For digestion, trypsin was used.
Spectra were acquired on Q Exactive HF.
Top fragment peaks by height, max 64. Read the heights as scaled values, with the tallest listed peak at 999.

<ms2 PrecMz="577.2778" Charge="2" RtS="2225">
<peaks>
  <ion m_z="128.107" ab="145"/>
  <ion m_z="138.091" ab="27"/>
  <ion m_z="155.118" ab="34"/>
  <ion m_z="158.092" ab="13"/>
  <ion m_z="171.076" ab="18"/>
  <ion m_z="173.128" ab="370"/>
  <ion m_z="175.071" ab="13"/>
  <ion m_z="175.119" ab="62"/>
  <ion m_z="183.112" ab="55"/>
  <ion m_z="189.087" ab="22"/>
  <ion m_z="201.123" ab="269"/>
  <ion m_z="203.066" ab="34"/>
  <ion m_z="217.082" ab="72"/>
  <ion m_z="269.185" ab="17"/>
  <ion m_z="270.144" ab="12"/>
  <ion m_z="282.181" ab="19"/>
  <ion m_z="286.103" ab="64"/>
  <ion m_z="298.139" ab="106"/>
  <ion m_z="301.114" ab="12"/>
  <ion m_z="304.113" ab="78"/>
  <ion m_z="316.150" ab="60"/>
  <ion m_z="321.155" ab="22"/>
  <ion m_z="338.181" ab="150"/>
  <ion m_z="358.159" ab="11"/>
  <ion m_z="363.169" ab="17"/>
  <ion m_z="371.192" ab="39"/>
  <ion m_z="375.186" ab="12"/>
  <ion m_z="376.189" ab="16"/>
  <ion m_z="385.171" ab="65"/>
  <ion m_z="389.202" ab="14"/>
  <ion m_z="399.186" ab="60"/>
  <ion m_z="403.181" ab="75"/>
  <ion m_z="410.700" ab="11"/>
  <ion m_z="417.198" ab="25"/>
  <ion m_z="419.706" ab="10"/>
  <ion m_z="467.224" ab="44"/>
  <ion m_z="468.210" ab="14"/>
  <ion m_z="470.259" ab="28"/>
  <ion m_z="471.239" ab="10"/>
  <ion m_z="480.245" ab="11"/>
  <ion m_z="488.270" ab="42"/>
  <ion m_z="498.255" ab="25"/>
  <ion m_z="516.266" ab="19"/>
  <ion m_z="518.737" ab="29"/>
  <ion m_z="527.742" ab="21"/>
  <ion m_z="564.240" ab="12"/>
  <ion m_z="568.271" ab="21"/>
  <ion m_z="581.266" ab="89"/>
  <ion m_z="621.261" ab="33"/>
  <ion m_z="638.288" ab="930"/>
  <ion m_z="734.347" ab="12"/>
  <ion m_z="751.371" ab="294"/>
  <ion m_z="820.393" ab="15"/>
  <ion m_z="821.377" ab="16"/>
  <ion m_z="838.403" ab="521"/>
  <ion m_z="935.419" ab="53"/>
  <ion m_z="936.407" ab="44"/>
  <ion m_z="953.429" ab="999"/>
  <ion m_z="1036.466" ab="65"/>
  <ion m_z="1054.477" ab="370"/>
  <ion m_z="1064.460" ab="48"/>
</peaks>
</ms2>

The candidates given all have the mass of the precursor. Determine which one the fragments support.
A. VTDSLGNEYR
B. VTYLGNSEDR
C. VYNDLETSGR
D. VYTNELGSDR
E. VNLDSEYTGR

Answer: A
Tally of matched b and y ions: 16 for A, 5 for B, 4 for C, 3 for D and 4 for E.

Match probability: 99%
Interpreted peaks: y8 (953.429), y5 (638.288), y7 (838.403), a2 (173.128), y9 (1054.477), y6 (751.371), b2 (201.123), y2 (338.181), b3-18 (298.139), y4 (581.266), int(TDS) (304.113), b4 (403.181), int(TD) (217.082), b4-18 (385.171), y9-18 (1036.466), int(TDS-18) (286.103), y1 (175.119), b3 (316.150), b2-18 (183.112), y8-18 (935.419), y8-17 (936.407), y3 (467.224), a5 (488.270), int(DS) (203.066), y5-17 (621.261), y9-18^2+ (518.737), b5-18 (498.255), int(TDSL) (417.198), y2-17 (321.155), int(TD-28) (189.087), prec-18^2+ (568.271), y9^2+ (527.742), b5 (516.266), y7-17 (821.377), y6^2+ (376.189), y7-18 (820.393), y8-18^2+ (468.210), y1-17 (158.092), int(DS-28) (175.071), y6-17 (734.347), y4-17 (564.240), a4 (375.186), int(GNE) (301.114), y7-18^2+ (410.700), y7^2+ (419.706)